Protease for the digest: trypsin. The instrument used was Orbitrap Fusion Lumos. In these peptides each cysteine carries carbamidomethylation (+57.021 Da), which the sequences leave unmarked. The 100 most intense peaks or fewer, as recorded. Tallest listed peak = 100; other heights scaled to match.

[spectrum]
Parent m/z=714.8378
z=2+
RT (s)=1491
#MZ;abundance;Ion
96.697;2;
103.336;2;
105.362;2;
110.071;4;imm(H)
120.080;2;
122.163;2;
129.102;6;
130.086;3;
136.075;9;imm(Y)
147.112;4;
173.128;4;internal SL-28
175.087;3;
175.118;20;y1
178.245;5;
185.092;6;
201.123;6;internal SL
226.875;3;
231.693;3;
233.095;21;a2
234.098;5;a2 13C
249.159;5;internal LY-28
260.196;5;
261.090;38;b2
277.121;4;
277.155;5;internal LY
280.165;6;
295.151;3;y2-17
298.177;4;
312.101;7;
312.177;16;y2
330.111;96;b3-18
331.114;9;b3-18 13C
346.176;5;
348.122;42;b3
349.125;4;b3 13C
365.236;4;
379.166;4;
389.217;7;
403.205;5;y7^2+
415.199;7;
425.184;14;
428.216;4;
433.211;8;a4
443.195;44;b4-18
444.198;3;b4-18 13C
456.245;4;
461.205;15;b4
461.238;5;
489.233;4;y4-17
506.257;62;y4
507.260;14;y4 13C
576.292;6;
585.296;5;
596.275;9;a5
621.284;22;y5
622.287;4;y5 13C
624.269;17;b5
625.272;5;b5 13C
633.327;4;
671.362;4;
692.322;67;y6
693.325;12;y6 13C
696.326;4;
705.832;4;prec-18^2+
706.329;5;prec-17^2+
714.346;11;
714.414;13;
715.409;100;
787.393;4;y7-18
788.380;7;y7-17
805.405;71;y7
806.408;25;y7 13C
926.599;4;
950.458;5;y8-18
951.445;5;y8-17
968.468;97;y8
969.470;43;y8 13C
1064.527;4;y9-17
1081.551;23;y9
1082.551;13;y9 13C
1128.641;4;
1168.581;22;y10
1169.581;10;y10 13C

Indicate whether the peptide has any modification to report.
Yes, it has oxidation on M1 and oxidation on P2.

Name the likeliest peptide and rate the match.
M(+15.99)P(+15.99)SLYIADGHHR 90%